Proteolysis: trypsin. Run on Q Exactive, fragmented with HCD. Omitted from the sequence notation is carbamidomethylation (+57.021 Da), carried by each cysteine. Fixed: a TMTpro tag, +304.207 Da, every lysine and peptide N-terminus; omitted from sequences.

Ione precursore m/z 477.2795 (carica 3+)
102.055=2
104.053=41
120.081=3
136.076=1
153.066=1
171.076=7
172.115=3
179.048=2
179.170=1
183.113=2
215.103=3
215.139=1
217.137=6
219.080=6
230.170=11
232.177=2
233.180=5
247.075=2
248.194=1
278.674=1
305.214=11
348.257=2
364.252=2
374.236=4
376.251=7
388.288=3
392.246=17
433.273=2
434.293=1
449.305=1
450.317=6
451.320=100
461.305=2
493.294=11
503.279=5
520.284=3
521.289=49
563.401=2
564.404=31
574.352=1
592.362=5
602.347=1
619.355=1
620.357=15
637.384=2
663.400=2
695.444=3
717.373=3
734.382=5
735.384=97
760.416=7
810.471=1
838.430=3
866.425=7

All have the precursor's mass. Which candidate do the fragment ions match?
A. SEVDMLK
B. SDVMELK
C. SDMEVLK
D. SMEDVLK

Final answer: A, SEVDMLK. Matched b and y ions stand at 9 for A, 4 for B, 4 for C and 4 for D.

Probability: 0.99
Peak annotations: y1+ (451.320), y2+ (564.404), y3+ (695.444), y4+ (810.471), b1+ (392.246), b2+ (521.289), b3+ (620.357), b4+ (735.384), b5+ (866.425), y1-NH3+ (434.293), b2-H2O+ (503.279), b3-H2O+ (602.347), b4-H2O+ (717.373), a1+ (364.252), a2+ (493.294), a3+ (592.362), a5+ (838.430), int. VD (215.103), int. DM-CO (219.080), int. DM (247.075), imm(E) (102.055), imm(M) (104.053), intact tag (305.214)